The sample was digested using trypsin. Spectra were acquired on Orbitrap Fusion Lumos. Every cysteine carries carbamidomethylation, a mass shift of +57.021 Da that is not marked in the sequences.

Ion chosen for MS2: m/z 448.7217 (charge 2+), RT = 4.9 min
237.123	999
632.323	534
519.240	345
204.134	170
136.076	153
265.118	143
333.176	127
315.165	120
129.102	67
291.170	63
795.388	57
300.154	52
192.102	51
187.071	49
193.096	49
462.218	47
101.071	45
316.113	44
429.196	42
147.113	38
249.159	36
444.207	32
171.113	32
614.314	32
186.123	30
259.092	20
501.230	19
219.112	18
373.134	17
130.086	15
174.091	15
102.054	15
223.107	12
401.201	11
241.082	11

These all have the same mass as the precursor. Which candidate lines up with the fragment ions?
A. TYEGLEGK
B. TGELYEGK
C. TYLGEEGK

Option C, TYLGEEGK. Number of matched b and y ions: 6 for A, 5 for B and 8 for C.

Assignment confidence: 0.99
Labelled peaks: E immonium at 102.054, y1-H2O at 129.102, y1-NH3 at 130.086, Y immonium at 136.076, y1 at 147.113, int. LG at 171.113, y2-H2O at 186.123, int. GE at 187.071, y2 at 204.134, a2 at 237.123, int. EE-H2O at 241.082, int. EE at 259.092, b2 at 265.118, int. LGE at 300.154, y3-H2O at 315.165, int. GEE at 316.113, y3 at 333.176, int. GEEG at 373.134, int. LGEE at 429.196, y4-H2O at 444.207, y4 at 462.218, y5-H2O at 501.230, y5 at 519.240, y6-H2O at 614.314, y6 at 632.323, y7 at 795.388